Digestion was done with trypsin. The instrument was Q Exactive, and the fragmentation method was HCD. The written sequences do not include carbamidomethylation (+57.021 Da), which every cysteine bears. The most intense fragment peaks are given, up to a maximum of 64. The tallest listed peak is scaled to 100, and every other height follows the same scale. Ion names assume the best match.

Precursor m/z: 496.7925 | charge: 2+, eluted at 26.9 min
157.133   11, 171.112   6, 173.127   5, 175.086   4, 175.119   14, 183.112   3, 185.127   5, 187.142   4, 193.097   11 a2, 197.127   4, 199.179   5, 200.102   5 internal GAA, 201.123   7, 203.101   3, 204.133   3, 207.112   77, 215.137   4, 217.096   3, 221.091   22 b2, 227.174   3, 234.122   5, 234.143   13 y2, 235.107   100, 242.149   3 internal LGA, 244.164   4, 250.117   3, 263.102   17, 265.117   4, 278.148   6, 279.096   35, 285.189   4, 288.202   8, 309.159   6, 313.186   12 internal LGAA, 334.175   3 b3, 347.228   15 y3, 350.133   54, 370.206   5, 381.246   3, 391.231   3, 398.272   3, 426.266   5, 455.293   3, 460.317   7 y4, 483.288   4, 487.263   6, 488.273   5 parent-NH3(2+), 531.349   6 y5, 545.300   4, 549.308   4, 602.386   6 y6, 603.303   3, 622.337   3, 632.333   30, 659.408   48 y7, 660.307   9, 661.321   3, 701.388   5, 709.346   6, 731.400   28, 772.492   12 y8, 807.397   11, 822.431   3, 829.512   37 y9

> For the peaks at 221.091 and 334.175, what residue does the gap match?
The gap is 113.084, which matches leucine or isoleucine (L/I), residue mass 113.084.

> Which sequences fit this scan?
YGLGAAILSK - 99%

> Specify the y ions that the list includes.
y2, y3, y4, y5, y6, y7, y8 and y9.

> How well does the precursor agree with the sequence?
The theoretical m/z is 496.7924, which gives an error of +0.2 ppm.

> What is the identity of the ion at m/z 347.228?
The peak at m/z 347.228 is y3: the last 3 residues (LSK), charge 1+.

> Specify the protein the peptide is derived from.
Betaine aldehyde dehydrogenase, chloroplastic-like (LOC104245802, A0A1U7YLS3, Nicotiana sylvestris), residues 420 to 429; the same sequence is also encoded elsewhere (other genes: 3).